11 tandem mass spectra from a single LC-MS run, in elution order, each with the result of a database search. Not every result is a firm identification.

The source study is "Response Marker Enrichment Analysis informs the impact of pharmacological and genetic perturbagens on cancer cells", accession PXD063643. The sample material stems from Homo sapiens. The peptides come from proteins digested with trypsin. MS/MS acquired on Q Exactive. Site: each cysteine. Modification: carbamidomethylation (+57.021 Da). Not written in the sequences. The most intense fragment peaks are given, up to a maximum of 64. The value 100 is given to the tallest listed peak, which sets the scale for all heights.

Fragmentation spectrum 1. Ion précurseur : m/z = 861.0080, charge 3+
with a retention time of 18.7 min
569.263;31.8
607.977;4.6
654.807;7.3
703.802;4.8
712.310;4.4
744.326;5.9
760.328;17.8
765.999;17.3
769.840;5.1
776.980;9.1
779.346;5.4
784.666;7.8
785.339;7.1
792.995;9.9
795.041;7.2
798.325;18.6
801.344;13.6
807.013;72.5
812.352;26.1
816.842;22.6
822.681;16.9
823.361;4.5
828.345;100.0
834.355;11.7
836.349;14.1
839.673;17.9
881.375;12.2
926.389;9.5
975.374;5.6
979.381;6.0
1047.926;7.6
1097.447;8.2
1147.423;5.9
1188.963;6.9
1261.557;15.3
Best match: MGPSGGEGM[+15.9949]EPERRDS[+79.9663]QDGSSYR
P(correct): 0.65
Alternative assignments: M[+15.9949]GPSGGEGMEPERRDS[+79.9663]QDGSSYR [0.25]
The fragments leave the site open.
Ion assignments, assuming the first:
569.263;31.8 (y5)
607.977;4.6 (n/a)
654.807;7.3 (y11-H3PO4++)
703.802;4.8 (y11++)
712.310;4.4 (n/a)
744.326;5.9 (b14++)
760.328;17.8 (n/a)
765.999;17.3 (n/a)
769.840;5.1 (n/a)
776.980;9.1 (n/a)
779.346;5.4 (n/a)
784.666;7.8 (n/a)
785.339;7.1 (n/a)
792.995;9.9 (n/a)
795.041;7.2 (n/a)
798.325;18.6 (y21+++)
801.344;13.6 (n/a)
807.013;72.5 (n/a)
812.352;26.1 (y7)
816.842;22.6 (y13++)
822.681;16.9 (n/a)
823.361;4.5 (n/a)
828.345;100.0 (precursor-H3PO4+++)
834.355;11.7 (n/a)
836.349;14.1 (b16-H3PO4++)
839.673;17.9 (n/a)
881.375;12.2 (y14++)
926.389;9.5 (n/a)
975.374;5.6 (n/a)
979.381;6.0 (n/a)
1047.926;7.6 (y17++)
1097.447;8.2 (n/a)
1147.423;5.9 (n/a)
1188.963;6.9 (n/a)
1261.557;15.3 (n/a)

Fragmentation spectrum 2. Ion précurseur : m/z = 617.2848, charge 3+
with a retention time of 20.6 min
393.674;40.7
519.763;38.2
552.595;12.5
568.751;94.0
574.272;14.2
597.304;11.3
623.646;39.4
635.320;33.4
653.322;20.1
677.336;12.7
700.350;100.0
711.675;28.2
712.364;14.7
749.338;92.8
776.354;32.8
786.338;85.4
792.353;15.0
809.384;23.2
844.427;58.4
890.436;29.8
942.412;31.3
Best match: not identified

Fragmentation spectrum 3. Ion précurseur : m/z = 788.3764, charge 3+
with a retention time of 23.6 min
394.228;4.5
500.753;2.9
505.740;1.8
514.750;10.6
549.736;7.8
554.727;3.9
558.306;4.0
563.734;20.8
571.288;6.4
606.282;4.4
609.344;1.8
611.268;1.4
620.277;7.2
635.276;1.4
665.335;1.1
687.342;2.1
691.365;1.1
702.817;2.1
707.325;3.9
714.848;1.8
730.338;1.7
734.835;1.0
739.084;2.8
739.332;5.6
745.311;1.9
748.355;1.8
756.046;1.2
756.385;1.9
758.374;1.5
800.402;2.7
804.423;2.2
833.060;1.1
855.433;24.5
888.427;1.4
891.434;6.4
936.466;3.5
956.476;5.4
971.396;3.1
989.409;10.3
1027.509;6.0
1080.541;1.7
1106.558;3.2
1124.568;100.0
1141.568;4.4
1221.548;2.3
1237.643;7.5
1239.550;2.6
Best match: RPAS[+79.9663]PSSPEHLPATPAESPAQR
P(correct): 0.85
Alternative assignments: RPASPSS[+79.9663]PEHLPATPAESPAQR [0.10]
The fragments leave the site open.
Ion assignments, assuming the first:
394.228;4.5 (n/a)
500.753;2.9 (n/a)
505.740;1.8 (y10-NH3++)
514.750;10.6 (b10-H3PO4++)
549.736;7.8 (n/a)
554.727;3.9 (b10-H2O++)
558.306;4.0 (y5)
563.734;20.8 (b10++)
571.288;6.4 (b11-H3PO4++)
606.282;4.4 (n/a)
609.344;1.8 (n/a)
611.268;1.4 (b11-H2O++)
620.277;7.2 (b11++)
635.276;1.4 (int. PSSPEH)
665.335;1.1 (b7-H3PO4)
687.342;2.1 (y6)
691.365;1.1 (n/a)
702.817;2.1 (n/a)
707.325;3.9 (n/a)
714.848;1.8 (n/a)
730.338;1.7 (n/a)
734.835;1.0 (n/a)
739.084;2.8 (n/a)
739.332;5.6 (n/a)
745.311;1.9 (b7-H2O)
748.355;1.8 (n/a)
756.046;1.2 (n/a)
756.385;1.9 (n/a)
758.374;1.5 (y7)
800.402;2.7 (n/a)
804.423;2.2 (n/a)
833.060;1.1 (n/a)
855.433;24.5 (y8)
888.427;1.4 (n/a)
891.434;6.4 (b9-H3PO4)
936.466;3.5 (y18++)
956.476;5.4 (y9)
971.396;3.1 (b9-H2O)
989.409;10.3 (b9)
1027.509;6.0 (y10)
1080.541;1.7 (n/a)
1106.558;3.2 (y11-H2O)
1124.568;100.0 (y11)
1141.568;4.4 (b11-H3PO4)
1221.548;2.3 (b11-H2O)
1237.643;7.5 (y12)
1239.550;2.6 (b11)

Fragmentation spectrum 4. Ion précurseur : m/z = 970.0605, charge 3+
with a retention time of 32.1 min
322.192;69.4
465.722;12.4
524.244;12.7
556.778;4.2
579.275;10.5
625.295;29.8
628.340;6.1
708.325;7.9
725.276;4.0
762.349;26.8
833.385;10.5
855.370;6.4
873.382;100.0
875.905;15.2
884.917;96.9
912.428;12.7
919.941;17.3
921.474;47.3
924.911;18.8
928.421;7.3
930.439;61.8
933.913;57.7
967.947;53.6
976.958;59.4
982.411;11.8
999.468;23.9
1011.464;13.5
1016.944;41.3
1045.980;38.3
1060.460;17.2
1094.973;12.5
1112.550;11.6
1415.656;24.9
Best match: VDSSTNSS[+79.9663]PSPQQSESLS[+79.9663]PAHTSDFR
P(correct): 0.70
Alternative assignments: VDSSTNSSPS[+79.9663]PQQSESLS[+79.9663]PAHTSDFR [0.20]
The fragments leave the site open.
Ion assignments, assuming the first:
322.192;69.4 (y2)
465.722;12.4 (y8++)
524.244;12.7 (y4)
556.778;4.2 (y10-H3PO4++)
579.275;10.5 (n/a)
625.295;29.8 (y5)
628.340;6.1 (n/a)
708.325;7.9 (y13-H3PO4++)
725.276;4.0 (n/a)
762.349;26.8 (y6)
833.385;10.5 (y7)
855.370;6.4 (n/a)
873.382;100.0 (n/a)
875.905;15.2 (n/a)
884.917;96.9 (y16-H3PO4++)
912.428;12.7 (y8-H2O)
919.941;17.3 (n/a)
921.474;47.3 (n/a)
924.911;18.8 (y16-H2O++)
928.421;7.3 (y17-H3PO4++)
930.439;61.8 (y8)
933.913;57.7 (y16++)
967.947;53.6 (n/a)
976.958;59.4 (y18-H3PO4++)
982.411;11.8 (n/a)
999.468;23.9 (y9-H3PO4)
1011.464;13.5 (n/a)
1016.944;41.3 (y18-H2O++)
1045.980;38.3 (n/a)
1060.460;17.2 (y19-H3PO4++)
1094.973;12.5 (n/a)
1112.550;11.6 (y10-H3PO4)
1415.656;24.9 (y13-H3PO4)

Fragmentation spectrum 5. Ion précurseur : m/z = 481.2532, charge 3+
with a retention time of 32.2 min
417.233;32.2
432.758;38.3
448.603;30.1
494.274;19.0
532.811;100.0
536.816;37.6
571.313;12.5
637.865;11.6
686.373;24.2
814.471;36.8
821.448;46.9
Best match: S[+79.9663]PLHIKDDVLPK
P(correct): 0.90
Alternative assignments: -
Ion assignments:
417.233;32.2 (n/a)
432.758;38.3 (n/a)
448.603;30.1 (precursor-H3PO4+++)
494.274;19.0 (b9-H3PO4++)
532.811;100.0 (y9++)
536.816;37.6 (n/a)
571.313;12.5 (n/a)
637.865;11.6 (y11++)
686.373;24.2 (y6)
814.471;36.8 (y7)
821.448;46.9 (n/a)

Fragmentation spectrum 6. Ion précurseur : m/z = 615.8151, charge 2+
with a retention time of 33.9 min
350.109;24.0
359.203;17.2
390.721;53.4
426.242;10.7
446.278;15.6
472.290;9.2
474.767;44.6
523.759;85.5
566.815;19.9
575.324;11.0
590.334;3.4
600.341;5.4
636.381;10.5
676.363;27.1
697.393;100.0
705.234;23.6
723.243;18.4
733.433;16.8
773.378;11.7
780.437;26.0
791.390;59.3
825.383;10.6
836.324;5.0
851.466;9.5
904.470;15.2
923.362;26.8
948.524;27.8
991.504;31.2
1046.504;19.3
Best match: ALPAT[+79.9663]PQLPSR
P(correct): 0.99
Alternative assignments: -
Ion assignments:
350.109;24.0 (int. PAT[+79.9663])
359.203;17.2 (y3)
390.721;53.4 (y7-H3PO4++)
426.242;10.7 (y8-H3PO4++)
446.278;15.6 (n/a)
472.290;9.2 (y4)
474.767;44.6 (y9-H3PO4++)
523.759;85.5 (y9++)
566.815;19.9 (n/a)
575.324;11.0 (n/a)
590.334;3.4 (n/a)
600.341;5.4 (y5)
636.381;10.5 (n/a)
676.363;27.1 (n/a)
697.393;100.0 (y6)
705.234;23.6 (n/a)
723.243;18.4 (n/a)
733.433;16.8 (n/a)
773.378;11.7 (n/a)
780.437;26.0 (y7-H3PO4)
791.390;59.3 (n/a)
825.383;10.6 (n/a)
836.324;5.0 (n/a)
851.466;9.5 (y8-H3PO4)
904.470;15.2 (n/a)
923.362;26.8 (n/a)
948.524;27.8 (y9-H3PO4)
991.504;31.2 (n/a)
1046.504;19.3 (y9)

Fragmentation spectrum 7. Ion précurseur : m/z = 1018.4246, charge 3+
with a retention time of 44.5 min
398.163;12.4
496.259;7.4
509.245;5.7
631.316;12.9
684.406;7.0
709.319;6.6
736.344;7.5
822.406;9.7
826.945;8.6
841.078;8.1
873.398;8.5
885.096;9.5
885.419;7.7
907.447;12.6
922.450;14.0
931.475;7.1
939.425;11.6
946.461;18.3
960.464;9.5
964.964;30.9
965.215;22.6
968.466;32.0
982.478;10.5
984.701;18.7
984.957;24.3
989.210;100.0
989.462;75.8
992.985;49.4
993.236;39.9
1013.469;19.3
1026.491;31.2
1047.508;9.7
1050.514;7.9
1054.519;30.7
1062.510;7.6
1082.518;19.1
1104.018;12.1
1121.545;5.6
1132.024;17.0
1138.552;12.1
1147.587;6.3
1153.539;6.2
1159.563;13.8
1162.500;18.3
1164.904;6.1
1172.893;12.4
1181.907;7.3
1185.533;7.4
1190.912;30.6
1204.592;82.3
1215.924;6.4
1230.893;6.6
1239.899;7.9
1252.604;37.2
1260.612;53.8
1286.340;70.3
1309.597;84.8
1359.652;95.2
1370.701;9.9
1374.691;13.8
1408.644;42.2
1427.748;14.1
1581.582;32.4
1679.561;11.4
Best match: T[+79.9663]S[+79.9663]PGQFGALGACYNPGGQLGGASAGAYHAR
P(correct): 0.40
Alternative assignments: T[+79.9663]HTGEKPYECNQCGKAFRCCNSLR [0.15]
The fragments do not clearly separate these candidates.
Ion assignments, assuming the first:
398.163;12.4 (n/a)
496.259;7.4 (n/a)
509.245;5.7 (y11++)
631.316;12.9 (n/a)
684.406;7.0 (n/a)
709.319;6.6 (n/a)
736.344;7.5 (n/a)
822.406;9.7 (n/a)
826.945;8.6 (n/a)
841.078;8.1 (n/a)
873.398;8.5 (n/a)
885.096;9.5 (n/a)
885.419;7.7 (y9-H2O)
907.447;12.6 (n/a)
922.450;14.0 (n/a)
931.475;7.1 (n/a)
939.425;11.6 (n/a)
946.461;18.3 (n/a)
960.464;9.5 (y10)
964.964;30.9 (n/a)
965.215;22.6 (n/a)
968.466;32.0 (n/a)
982.478;10.5 (n/a)
984.701;18.7 (n/a)
984.957;24.3 (n/a)
989.210;100.0 (n/a)
989.462;75.8 (y20++)
992.985;49.4 (n/a)
993.236;39.9 (n/a)
1013.469;19.3 (n/a)
1026.491;31.2 (n/a)
1047.508;9.7 (n/a)
1050.514;7.9 (n/a)
1054.519;30.7 (n/a)
1062.510;7.6 (n/a)
1082.518;19.1 (n/a)
1104.018;12.1 (n/a)
1121.545;5.6 (n/a)
1132.024;17.0 (n/a)
1138.552;12.1 (y24++)
1147.587;6.3 (n/a)
1153.539;6.2 (n/a)
1159.563;13.8 (n/a)
1162.500;18.3 (n/a)
1164.904;6.1 (n/a)
1172.893;12.4 (n/a)
1181.907;7.3 (n/a)
1185.533;7.4 (n/a)
1190.912;30.6 (n/a)
1204.592;82.3 (n/a)
1215.924;6.4 (n/a)
1230.893;6.6 (n/a)
1239.899;7.9 (n/a)
1252.604;37.2 (n/a)
1260.612;53.8 (n/a)
1286.340;70.3 (n/a)
1309.597;84.8 (n/a)
1359.652;95.2 (n/a)
1370.701;9.9 (n/a)
1374.691;13.8 (n/a)
1408.644;42.2 (n/a)
1427.748;14.1 (n/a)
1581.582;32.4 (n/a)
1679.561;11.4 (n/a)

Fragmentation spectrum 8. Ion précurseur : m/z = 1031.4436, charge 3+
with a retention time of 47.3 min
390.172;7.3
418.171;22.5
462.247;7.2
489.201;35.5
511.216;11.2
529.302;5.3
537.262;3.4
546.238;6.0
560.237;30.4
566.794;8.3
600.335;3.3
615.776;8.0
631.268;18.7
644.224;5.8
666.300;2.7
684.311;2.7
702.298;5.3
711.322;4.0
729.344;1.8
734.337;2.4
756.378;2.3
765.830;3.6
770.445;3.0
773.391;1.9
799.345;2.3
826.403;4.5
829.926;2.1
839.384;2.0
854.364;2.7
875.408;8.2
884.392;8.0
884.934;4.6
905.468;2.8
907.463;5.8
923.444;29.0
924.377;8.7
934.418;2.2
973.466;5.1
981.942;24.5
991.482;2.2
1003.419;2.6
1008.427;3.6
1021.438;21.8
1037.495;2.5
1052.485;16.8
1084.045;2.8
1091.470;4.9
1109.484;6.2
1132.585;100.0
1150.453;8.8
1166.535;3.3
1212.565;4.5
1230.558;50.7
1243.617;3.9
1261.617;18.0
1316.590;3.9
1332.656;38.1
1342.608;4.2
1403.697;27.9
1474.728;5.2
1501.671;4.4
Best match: none found

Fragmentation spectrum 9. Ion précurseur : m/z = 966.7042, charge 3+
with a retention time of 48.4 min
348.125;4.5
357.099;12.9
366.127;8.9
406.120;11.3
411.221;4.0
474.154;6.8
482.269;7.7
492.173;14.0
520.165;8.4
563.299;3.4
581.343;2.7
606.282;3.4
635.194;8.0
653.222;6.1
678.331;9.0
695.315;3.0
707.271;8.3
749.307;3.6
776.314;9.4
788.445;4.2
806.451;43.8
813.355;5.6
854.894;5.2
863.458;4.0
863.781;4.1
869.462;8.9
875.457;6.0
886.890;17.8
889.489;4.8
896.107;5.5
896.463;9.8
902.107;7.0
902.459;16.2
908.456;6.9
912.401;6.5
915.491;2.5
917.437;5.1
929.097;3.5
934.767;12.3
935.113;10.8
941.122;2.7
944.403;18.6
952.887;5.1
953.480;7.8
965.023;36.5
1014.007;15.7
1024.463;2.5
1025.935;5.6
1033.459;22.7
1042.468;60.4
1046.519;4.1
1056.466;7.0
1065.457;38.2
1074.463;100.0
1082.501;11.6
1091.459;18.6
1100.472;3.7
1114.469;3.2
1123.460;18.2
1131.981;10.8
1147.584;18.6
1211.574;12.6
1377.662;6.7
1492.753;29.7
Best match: DGDSYDPYDFS[+79.9663]DTEEEM[+15.9949]PQVHTPK
P(correct): 0.70
Alternative assignments: DGDSYDPYDFSDT[+79.9663]EEEM[+15.9949]PQVHTPK [0.20]
The fragments leave the site open.
Ion assignments, assuming the first:
348.125;4.5 (n/a)
357.099;12.9 (b4-H2O)
366.127;8.9 (int. DSY)
406.120;11.3 (n/a)
411.221;4.0 (n/a)
474.154;6.8 (n/a)
482.269;7.7 (y4)
492.173;14.0 (n/a)
520.165;8.4 (b5-H2O)
563.299;3.4 (n/a)
581.343;2.7 (y5)
606.282;3.4 (y10++)
635.194;8.0 (b6-H2O)
653.222;6.1 (n/a)
678.331;9.0 (n/a)
695.315;3.0 (n/a)
707.271;8.3 (n/a)
749.307;3.6 (n/a)
776.314;9.4 (n/a)
788.445;4.2 (y7-H2O)
806.451;43.8 (y7)
813.355;5.6 (y14-H3PO4++)
854.894;5.2 (n/a)
863.458;4.0 (n/a)
863.781;4.1 (n/a)
869.462;8.9 (n/a)
875.457;6.0 (n/a)
886.890;17.8 (y15-H3PO4++)
889.489;4.8 (y8-CH4SO)
896.107;5.5 (n/a)
896.463;9.8 (n/a)
902.107;7.0 (n/a)
902.459;16.2 (n/a)
908.456;6.9 (n/a)
912.401;6.5 (n/a)
915.491;2.5 (n/a)
917.437;5.1 (n/a)
929.097;3.5 (n/a)
934.767;12.3 (n/a)
935.113;10.8 (n/a)
941.122;2.7 (n/a)
944.403;18.6 (y16-H3PO4++)
952.887;5.1 (n/a)
953.480;7.8 (y8)
965.023;36.5 (n/a)
1014.007;15.7 (n/a)
1024.463;2.5 (n/a)
1025.935;5.6 (y17-H3PO4++)
1033.459;22.7 (n/a)
1042.468;60.4 (n/a)
1046.519;4.1 (n/a)
1056.466;7.0 (n/a)
1065.457;38.2 (n/a)
1074.463;100.0 (y18-H3PO4++)
1082.501;11.6 (n/a)
1091.459;18.6 (y18-CH4SO++)
1100.472;3.7 (n/a)
1114.469;3.2 (y18-H2O++)
1123.460;18.2 (y18++)
1131.981;10.8 (y19-H3PO4++)
1147.584;18.6 (n/a)
1211.574;12.6 (y10)
1377.662;6.7 (y12-CH4SO)
1492.753;29.7 (n/a)

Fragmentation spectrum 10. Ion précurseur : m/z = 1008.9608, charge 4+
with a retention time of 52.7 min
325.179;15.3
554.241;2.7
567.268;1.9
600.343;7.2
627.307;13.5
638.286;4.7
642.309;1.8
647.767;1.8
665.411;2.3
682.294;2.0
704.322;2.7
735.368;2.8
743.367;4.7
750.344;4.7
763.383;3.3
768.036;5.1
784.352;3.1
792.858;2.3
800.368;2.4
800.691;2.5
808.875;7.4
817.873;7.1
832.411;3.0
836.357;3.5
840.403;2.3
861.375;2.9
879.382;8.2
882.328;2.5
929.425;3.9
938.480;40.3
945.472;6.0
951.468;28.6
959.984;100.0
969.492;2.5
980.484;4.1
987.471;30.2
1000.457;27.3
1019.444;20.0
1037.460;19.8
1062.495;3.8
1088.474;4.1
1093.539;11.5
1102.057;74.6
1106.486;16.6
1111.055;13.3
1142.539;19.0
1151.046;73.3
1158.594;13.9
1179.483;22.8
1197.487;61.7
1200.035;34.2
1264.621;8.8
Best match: EGPTDHLESACPLNLPLQNNHTAADMYLS[+79.9663]PVRS[+79.9663]PK
P(correct): 0.70
Alternative assignments: EGPTDHLESACPLNLPLQNNHTAADMY[+79.9663]LSPVRS[+79.9663]PK [0.10]; EGPTDHLESACPLNLPLQNNHT[+79.9663]AADMYLSPVRS[+79.9663]PK [0.05]
The fragments leave the site open.
Ion assignments, assuming the first:
325.179;15.3 (n/a)
554.241;2.7 (n/a)
567.268;1.9 (y4)
600.343;7.2 (n/a)
627.307;13.5 (n/a)
638.286;4.7 (n/a)
642.309;1.8 (n/a)
647.767;1.8 (b12++)
665.411;2.3 (y6-H3PO4)
682.294;2.0 (n/a)
704.322;2.7 (b13++)
735.368;2.8 (n/a)
743.367;4.7 (n/a)
750.344;4.7 (b7)
763.383;3.3 (y6)
768.036;5.1 (n/a)
784.352;3.1 (n/a)
792.858;2.3 (n/a)
800.368;2.4 (y20+++)
800.691;2.5 (n/a)
808.875;7.4 (b15-H2O++)
817.873;7.1 (b15++)
832.411;3.0 (y7-H3PO4)
836.357;3.5 (n/a)
840.403;2.3 (n/a)
861.375;2.9 (b8-H2O)
879.382;8.2 (b8)
882.328;2.5 (n/a)
929.425;3.9 (n/a)
938.480;40.3 (n/a)
945.472;6.0 (n/a)
951.468;28.6 (n/a)
959.984;100.0 (n/a)
969.492;2.5 (n/a)
980.484;4.1 (n/a)
987.471;30.2 (n/a)
1000.457;27.3 (n/a)
1019.444;20.0 (b10-H2O)
1037.460;19.8 (b10)
1062.495;3.8 (n/a)
1088.474;4.1 (n/a)
1093.539;11.5 (n/a)
1102.057;74.6 (n/a)
1106.486;16.6 (n/a)
1111.055;13.3 (n/a)
1142.539;19.0 (n/a)
1151.046;73.3 (y20-H3PO4++)
1158.594;13.9 (n/a)
1179.483;22.8 (b11-H2O)
1197.487;61.7 (b11)
1200.035;34.2 (y20++)
1264.621;8.8 (y22-H3PO4++)

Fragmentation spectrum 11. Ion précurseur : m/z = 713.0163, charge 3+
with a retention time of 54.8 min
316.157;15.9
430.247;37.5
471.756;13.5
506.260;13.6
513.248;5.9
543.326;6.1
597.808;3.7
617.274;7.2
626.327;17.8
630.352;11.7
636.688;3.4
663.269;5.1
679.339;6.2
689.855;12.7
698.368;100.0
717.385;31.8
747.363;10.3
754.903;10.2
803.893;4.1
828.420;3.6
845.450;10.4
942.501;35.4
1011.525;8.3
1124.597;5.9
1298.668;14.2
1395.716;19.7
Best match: GGTPAFLPSSLS[+79.9663]PQSSLPASR
P(correct): 0.95
Alternative assignments: -
Ion assignments:
316.157;15.9 (y3-NH3)
430.247;37.5 (y4)
471.756;13.5 (y9++)
506.260;13.6 (y10-H3PO4++)
513.248;5.9 (b6-H2O)
543.326;6.1 (y5)
597.808;3.7 (n/a)
617.274;7.2 (n/a)
626.327;17.8 (b7-H2O)
630.352;11.7 (y6)
636.688;3.4 (n/a)
663.269;5.1 (n/a)
679.339;6.2 (n/a)
689.855;12.7 (n/a)
698.368;100.0 (y14-H3PO4++)
717.385;31.8 (y7)
747.363;10.3 (y14++)
754.903;10.2 (y15-H3PO4++)
803.893;4.1 (y15++)
828.420;3.6 (b9)
845.450;10.4 (y8)
942.501;35.4 (y9)
1011.525;8.3 (y10-H3PO4)
1124.597;5.9 (y11-H3PO4)
1298.668;14.2 (y13-H3PO4)
1395.716;19.7 (y14-H3PO4)